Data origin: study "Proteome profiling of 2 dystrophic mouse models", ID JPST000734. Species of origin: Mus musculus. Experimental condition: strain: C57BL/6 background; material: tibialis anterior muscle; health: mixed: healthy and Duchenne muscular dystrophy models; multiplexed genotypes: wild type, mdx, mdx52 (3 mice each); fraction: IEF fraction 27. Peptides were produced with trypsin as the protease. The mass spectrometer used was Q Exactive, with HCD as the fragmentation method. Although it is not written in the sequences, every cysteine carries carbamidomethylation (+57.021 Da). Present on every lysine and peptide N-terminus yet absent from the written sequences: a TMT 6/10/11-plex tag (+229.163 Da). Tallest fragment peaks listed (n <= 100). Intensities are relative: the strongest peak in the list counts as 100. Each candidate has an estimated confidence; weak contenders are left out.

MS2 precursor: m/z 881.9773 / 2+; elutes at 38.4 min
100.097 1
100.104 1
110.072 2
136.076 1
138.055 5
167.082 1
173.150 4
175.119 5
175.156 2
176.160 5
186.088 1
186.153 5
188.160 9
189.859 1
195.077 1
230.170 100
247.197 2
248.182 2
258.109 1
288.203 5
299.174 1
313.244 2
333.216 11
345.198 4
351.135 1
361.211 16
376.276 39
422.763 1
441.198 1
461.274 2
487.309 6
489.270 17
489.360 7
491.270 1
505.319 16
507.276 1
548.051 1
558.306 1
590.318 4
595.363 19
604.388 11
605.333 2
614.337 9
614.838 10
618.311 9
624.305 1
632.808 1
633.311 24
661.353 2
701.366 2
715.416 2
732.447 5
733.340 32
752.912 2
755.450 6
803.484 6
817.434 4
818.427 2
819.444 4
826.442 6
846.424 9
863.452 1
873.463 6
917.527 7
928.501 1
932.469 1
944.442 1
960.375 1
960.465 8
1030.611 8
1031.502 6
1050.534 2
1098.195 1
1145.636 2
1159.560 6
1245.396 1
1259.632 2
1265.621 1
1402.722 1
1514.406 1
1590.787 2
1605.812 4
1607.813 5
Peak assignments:
* 186.088 = internal NA
* 230.170 = whole tag
* 258.109 = internal QE
* 299.174 = internal LNA
* 333.216 = a1
* 361.211 = b1
* 376.276 = y1
* 461.274 = a2
* 487.309 = y2-H2O
* 489.270 = b2
* 505.319 = y2
* 590.318 = a3
* 604.388 = y3
* 618.311 = b3
* 715.416 = y4-NH3
* 732.447 = y4
* 733.340 = b4
* 803.484 = y5
* 818.427 = a5
* 846.424 = b5
* 873.463 = parent-NH3^2
* 917.527 = y6
* 932.469 = a6
* 960.465 = b6
* 1030.611 = y7
* 1031.502 = b7
* 1145.636 = y8
* 1159.560 = b8
Top candidate: MQEDLNAQVEK [0.99]
Precursor mass error: +3.6 ppm; Bonds covered: 10 of 10; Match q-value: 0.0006; From protein: Selenoprotein S (Selenos, Q9BCZ4); Protein positions: 89-99; Measured neutral mass: 1761.940 Da; Order not fixed by the main ion series: none